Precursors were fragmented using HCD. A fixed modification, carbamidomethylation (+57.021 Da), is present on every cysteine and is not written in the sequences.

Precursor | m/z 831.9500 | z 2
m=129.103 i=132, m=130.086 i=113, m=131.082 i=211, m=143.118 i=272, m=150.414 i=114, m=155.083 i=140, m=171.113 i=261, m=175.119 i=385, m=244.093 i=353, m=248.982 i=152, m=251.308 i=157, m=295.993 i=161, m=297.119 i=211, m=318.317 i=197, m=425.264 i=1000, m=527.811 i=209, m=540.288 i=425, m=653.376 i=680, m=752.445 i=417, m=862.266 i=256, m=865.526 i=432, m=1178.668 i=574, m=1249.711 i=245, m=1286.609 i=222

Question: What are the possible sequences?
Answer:
* AVDQAGGAQIVIDHLR: very strong, 99%

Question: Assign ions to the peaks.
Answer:
425.264 → y3
653.376 → y5
1178.668 → y11
865.526 → y7
540.288 → y4
752.445 → y6
175.119 → y1
244.093 → int. DQ
143.118 → a2
171.113 → b2
1249.711 → y12

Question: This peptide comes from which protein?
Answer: Rap1 GTPase-GDP dissociation stimulator 1 (RAP1GDS1, P52306), residues 126 to 141.